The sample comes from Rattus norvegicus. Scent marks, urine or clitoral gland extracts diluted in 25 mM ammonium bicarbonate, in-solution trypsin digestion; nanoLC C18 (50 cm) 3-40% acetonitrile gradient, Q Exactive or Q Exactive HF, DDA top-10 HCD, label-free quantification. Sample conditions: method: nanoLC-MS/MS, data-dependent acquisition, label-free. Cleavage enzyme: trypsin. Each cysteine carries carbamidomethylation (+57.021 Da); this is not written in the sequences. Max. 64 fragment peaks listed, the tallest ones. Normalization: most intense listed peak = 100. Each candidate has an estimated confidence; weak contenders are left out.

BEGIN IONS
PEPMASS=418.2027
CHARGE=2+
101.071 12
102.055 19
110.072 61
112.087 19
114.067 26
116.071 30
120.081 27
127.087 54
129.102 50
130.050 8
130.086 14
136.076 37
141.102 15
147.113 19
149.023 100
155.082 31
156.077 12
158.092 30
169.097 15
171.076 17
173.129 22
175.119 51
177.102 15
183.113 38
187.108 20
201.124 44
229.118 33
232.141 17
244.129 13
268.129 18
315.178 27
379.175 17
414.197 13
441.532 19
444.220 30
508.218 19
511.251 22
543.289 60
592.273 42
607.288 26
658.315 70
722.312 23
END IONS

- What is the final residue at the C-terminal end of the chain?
  The residue is arginine (R).

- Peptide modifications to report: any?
  Yes, as follows: oxidation on M5.

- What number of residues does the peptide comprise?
  7 residues long.

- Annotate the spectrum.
  102.055 (immonium E), 112.087 (immonium R-NH3), 158.092 (y1-NH3), 175.119 (y1), 201.124 (a2), 229.118 (b2), 232.141 (y2), 315.178 (y3-CH4SO), 379.175 (y3), 444.220 (y4-CH4SO), 508.218 (y4), 543.289 (y5-CH4SO), 607.288 (y5), 658.315 (y6-CH4SO), 722.312 (y6)

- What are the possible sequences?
  LDVEM[+15.9949]GR
Conf.: confident, 99%

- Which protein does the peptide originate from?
  Cystatin-C (Cst3, P14841), residues 84 to 90.

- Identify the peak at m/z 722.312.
  The signal at m/z 722.312 is annotated y6: the last 6 residues (DVEMGR), charge 1+.

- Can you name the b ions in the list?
  b2.

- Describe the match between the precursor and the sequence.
  The m/z calculates to 418.2026, so the error is +0.4 ppm.